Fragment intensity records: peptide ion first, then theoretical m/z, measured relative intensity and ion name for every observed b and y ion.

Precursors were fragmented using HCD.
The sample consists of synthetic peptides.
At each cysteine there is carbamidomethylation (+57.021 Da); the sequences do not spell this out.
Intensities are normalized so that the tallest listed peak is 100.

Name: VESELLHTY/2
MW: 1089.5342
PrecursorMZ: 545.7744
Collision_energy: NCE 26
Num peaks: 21
182.081 3 y1
229.118 79 b2
283.129 6 y2
316.150 6 b3
323.682 1 y5 2+
388.203 1 y6 2+
404.714 1 b7 2+
420.188 24 y3
431.719 2 y7 2+
445.193 2 b4
455.237 2 b8 2+
496.240 1 y8 2+
533.272 12 y4
558.277 2 b5
646.356 13 y5
671.361 1 b6
775.398 8 y6
808.420 2 b7
862.430 100 y7
909.468 1 b8
991.473 22 y8

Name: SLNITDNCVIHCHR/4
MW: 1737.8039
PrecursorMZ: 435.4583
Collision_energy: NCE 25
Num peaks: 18
175.119 32 y1
201.123 70 b2
305.137 54 y4 2+
312.178 14 y2
315.166 74 b3
327.822 10 y7 3+
361.679 74 y5 2+
411.214 47 y6 2+
428.250 31 b4
472.209 45 y3
491.229 66 y7 2+
548.250 82 y8 2+
605.764 97 y9 2+
609.267 80 y4
644.325 7 b6
656.288 100 y10 2+
722.352 39 y5
821.420 17 y6

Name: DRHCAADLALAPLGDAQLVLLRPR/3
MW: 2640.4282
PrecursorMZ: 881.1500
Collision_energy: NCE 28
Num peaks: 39
175.119 4 y1
272.135 12 b2
272.172 16 y2
327.724 2 y5 2+
377.258 3 y6 2+
409.194 3 b3
413.667 3 b7 2+
428.273 3 y3
433.800 5 y7 2+
470.209 9 b8 2+
497.830 4 y8 2+
505.727 34 b9 2+
533.348 100 y9 2+
541.357 3 y4
562.269 20 b10 2+
590.862 5 y10 2+
597.788 18 b11 2+
619.372 3 y11 2+
646.314 5 b12 2+
654.441 4 y5
702.856 3 b13 2+
711.299 2 b6
724.441 26 y13 2+
753.509 5 y6
759.959 8 y14 2+
788.880 3 b15 2+
816.501 3 y15 2+
824.399 4 b16 2+
826.326 34 b7
888.428 8 b17 2+
908.562 46 y17 2+
944.970 5 b18 2+
1010.447 8 b9
1117.128 5 y21 2+
1185.639 18 b22 2+
1185.657 18 y22 2+
1194.568 17 b11
1447.874 6 y13
1576.754 13 b15

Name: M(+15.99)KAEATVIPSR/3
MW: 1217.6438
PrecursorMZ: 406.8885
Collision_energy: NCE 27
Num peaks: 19
175.119 12 y1
180.106 10 y3 2+
236.648 3 y4 2+
262.151 5 y2
274.131 1 b5 2+
276.138 2 b2
324.655 1 b6 2+
347.175 1 b3
359.204 100 y3
374.189 1 b7 2+
472.288 27 y4
476.217 2 b4
479.257 1 b9 2+
547.254 5 b5
571.356 9 y5
648.302 14 b6
672.404 1 y6
747.371 24 b7
860.455 1 b8

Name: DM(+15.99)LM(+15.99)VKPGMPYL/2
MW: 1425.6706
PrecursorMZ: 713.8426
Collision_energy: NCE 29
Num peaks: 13
132.102 26 y1
263.070 71 b2
295.165 25 y2
376.154 32 b3
392.218 100 y3
523.189 35 b4
523.258 6 y4
566.764 6 b10 2+
622.258 17 b5
677.333 26 y6
805.428 22 y7
904.496 8 y8
1051.531 8 y9

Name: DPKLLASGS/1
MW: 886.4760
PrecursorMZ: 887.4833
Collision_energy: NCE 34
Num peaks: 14
163.071 1 y2
213.087 21 b2
250.103 5 y3
321.140 5 y4
341.182 62 b3
434.225 6 y5
454.266 100 b4
547.309 6 y6
567.350 46 b5
638.387 40 b6
675.404 12 y7
725.419 17 b7
772.456 82 y8
782.441 5 b8

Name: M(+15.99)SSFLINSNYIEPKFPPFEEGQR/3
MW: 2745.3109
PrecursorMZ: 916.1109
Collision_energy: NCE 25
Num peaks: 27
235.075 58 b2
322.107 12 b3
360.199 4 y3
469.175 16 b4
480.233 15 y8 2+
489.242 3 y4
582.259 22 b5
666.341 28 y11 2+
695.343 10 b6
730.862 10 y12 2+
787.404 6 y13 2+
809.386 6 b7
862.405 7 y7
868.936 7 y14 2+
894.437 7 b15 2+
925.957 10 y15 2+
959.458 40 y8
969.473 16 y16 2+
1026.495 100 y17 2+
1083.037 87 y18 2+
1106.526 9 y9
1139.579 54 y19 2+
1213.113 31 y20 2+
1256.629 30 y21 2+
1300.145 9 y22 2+
1331.674 18 y11
1460.717 6 y12

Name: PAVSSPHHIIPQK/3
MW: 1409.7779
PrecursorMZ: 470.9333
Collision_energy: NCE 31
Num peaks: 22
147.113 46 y1
169.097 79 b2
268.166 13 b3
275.171 7 y2
338.674 7 b7 2+
355.198 15 b4
368.229 23 y6 2+
372.224 100 y3
407.204 30 b8 2+
436.759 6 y7 2+
442.230 6 b5
463.746 39 b9 2+
485.308 24 y4
520.288 40 b10 2+
528.801 9 y9 2+
539.282 7 b6
572.317 30 y10 2+
621.851 44 y11 2+
657.370 44 y12 2+
676.341 16 b7
735.451 12 y6
1039.568 6 b10